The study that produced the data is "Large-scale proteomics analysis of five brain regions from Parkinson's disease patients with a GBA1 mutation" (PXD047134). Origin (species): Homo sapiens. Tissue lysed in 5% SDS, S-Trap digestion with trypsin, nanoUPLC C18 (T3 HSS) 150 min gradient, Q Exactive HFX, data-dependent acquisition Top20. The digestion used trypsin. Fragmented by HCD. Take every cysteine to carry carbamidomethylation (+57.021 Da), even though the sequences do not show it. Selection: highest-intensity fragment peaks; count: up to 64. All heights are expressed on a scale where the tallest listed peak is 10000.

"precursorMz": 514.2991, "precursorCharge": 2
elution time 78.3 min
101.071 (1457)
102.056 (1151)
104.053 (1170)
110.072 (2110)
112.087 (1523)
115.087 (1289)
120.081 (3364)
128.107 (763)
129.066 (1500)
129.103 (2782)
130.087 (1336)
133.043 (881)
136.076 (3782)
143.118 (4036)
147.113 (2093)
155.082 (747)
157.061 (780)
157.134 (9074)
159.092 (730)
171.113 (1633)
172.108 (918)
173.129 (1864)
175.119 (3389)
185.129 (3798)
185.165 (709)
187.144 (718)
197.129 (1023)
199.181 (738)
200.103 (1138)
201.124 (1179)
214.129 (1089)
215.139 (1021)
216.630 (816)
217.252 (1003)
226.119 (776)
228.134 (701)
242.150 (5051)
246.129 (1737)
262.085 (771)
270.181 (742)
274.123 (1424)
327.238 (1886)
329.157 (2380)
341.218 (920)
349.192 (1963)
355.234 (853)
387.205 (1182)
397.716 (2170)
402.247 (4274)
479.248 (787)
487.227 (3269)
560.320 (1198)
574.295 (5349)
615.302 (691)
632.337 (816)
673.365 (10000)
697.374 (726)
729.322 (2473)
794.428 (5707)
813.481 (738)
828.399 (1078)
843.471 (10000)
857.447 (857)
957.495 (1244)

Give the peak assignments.
175.12: y1 +R; 402.25: y4 +AGV; 574.30: y6 +GD; 673.37: y7 +V; 843.47: y9 +GI; 185.13: b2 +AI; 242.15: b3 +G; 355.23: b4 +I; 157.13: a2; 327.24: a4; 228.13: AGV internal; 270.18: GIV internal; 112.09: imm R-NH3

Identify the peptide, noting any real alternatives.
AIGIVGDAGVR - 99%